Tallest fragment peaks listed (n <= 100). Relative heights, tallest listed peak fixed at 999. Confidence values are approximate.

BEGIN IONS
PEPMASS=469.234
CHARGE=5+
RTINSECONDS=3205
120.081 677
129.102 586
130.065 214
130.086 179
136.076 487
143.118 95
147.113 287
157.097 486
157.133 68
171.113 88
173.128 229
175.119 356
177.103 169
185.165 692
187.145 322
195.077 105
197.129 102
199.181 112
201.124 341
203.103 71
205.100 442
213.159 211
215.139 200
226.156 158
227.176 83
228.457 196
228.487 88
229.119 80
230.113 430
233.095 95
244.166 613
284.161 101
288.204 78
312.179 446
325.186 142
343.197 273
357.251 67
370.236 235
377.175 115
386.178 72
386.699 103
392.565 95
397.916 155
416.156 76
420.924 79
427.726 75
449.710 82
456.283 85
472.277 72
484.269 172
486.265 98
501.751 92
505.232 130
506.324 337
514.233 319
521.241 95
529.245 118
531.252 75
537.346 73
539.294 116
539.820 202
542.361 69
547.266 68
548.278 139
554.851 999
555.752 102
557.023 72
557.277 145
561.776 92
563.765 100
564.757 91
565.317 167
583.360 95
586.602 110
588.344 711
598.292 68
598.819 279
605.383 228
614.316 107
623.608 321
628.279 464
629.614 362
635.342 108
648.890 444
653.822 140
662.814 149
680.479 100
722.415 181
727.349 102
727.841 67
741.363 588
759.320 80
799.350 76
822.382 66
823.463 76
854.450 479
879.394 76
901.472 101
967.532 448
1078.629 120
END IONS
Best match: VEDFNRHLDTLTEHYDIPK
P(correct): 99%
Also possible: none
Matched intensity: 20% | Bond coverage: 10 of 18 | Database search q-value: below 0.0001 | Protein match: Protein FAM32A (FAM32A, Q9Y421) | Taxon: Homo sapiens | Measured neutral mass: 2341.134 Da
Ions assigned: 147.113 = y1 +K; 244.166 = y2 +P; 357.251 = y3 +I; 472.277 = y4 +D; 635.342 = y5 +Y; 386.699 = y6²⁺ +H; 501.751 = y8²⁺ +TE; 229.119 = b2 +VE; 449.710 = b7²⁺; 563.765 = b9²⁺ +LD; 129.102 = y1-H2O; 130.086 = y1-NH3; 226.156 = y2-H2O; 201.124 = a2; 120.081 = imm F; 136.076 = imm Y

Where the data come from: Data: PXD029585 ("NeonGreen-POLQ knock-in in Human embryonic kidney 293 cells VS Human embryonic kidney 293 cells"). The biological material was derived from Homo sapiens. Nuclear extracts (5 mg) immunoprecipitated with mNeonGreen-Trap magnetic agarose beads, on-bead trypsin/LysC digestion, C18 StageTip desalting; label-free nanoLC-MS/MS on Orbitrap Exploris 480. Experimental condition: strain: HEK-293T; material: nuclear extract; extract: mNeonGreen-Trap immunoprecipitation. Proteins were digested with trypsin. Spectra from Orbitrap Exploris 480, fragmentation method HCD.